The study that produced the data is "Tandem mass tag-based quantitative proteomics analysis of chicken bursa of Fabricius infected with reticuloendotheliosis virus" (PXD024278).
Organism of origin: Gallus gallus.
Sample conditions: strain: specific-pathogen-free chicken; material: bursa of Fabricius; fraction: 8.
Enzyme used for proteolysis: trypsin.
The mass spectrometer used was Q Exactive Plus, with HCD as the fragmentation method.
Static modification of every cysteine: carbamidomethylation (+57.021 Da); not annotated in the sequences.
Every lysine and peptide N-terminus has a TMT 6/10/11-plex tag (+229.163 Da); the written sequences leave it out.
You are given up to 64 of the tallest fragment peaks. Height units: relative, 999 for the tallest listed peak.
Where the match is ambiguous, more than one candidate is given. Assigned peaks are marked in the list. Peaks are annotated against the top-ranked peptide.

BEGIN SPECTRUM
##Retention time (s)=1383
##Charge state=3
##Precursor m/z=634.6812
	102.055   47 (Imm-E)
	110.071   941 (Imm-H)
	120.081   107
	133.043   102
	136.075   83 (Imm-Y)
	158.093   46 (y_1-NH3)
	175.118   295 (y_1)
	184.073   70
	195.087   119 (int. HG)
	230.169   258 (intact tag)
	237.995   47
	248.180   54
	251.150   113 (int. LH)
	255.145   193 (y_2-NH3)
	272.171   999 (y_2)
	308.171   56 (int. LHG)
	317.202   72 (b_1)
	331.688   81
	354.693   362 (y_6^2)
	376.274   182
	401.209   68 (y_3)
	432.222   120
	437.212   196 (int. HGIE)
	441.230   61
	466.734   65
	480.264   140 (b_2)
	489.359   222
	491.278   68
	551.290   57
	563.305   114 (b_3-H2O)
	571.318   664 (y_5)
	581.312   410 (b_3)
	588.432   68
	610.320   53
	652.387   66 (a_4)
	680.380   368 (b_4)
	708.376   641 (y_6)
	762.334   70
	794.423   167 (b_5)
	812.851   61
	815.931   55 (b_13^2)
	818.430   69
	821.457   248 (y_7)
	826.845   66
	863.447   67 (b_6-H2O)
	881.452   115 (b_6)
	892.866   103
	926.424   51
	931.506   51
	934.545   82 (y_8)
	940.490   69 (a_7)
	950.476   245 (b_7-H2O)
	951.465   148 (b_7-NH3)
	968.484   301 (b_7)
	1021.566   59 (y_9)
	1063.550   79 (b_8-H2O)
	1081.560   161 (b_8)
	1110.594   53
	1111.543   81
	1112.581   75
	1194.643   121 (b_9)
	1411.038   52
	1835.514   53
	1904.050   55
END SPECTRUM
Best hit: SYTVNSSILHGIEPR
Match confidence: almost certain, 99%
Close rivals: none in contention
Modifications: only the fixed ones | Chemical formula: C81[13C]4H137N22[15N]O26 | Calculated mass: 1901.0210 Da | Mass error: +0.4 ppm | Bond coverage: 13 of 14 | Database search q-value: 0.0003 | Protein's organism: Gallus gallus | Measured neutral mass: 1901.022 Da | Order taken from the database: G11-I12